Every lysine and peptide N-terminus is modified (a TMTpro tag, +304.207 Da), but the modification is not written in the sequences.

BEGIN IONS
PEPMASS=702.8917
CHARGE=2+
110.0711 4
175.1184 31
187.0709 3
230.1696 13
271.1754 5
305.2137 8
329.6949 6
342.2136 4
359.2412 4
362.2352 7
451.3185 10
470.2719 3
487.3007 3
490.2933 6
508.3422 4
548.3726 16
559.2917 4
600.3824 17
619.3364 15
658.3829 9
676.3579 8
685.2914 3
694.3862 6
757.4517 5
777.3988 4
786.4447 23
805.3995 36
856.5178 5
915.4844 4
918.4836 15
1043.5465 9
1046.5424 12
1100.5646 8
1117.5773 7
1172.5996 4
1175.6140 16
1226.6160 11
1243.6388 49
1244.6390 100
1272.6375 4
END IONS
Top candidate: GGAEGELQALR (high)
Chemical formula: C53[13C]7H102N16[15N]2O20 | Precursor mass error: -0.3 ppm | Cleavages seen: 9 of 10 | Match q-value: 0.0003 | Source protein: Plectin (Plec, Q9QXS1)
Annotation: 175.1184 y1, 359.2412 y3, 487.3007 y4, 600.3824 y5, 786.4447 y7, 915.4844 y8, 1043.5465 y10, 362.2352 b1, 490.2933 b3, 619.3364 b4, 676.3579 b5, 805.3995 b6, 918.4836 b7, 1046.5424 b8, 1117.5773 b9, 271.1754 y2-NH3, 342.2136 y3-NH3, 470.2719 y4-NH3, 187.0709 EG internal, 305.2137 whole tag

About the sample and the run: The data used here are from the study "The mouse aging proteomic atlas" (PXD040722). Species: Mus musculus. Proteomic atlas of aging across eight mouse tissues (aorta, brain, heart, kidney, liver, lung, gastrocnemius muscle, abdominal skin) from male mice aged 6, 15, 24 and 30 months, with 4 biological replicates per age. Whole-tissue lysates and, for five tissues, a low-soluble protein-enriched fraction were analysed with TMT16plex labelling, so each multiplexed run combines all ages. Recorded for this sample: strain: C57BL/6J; genotype: wild type; mixed in run: ages 6, 15, 24 and 30 months. Digestion of the proteins employed trypsin. Instrument = Orbitrap Fusion Lumos.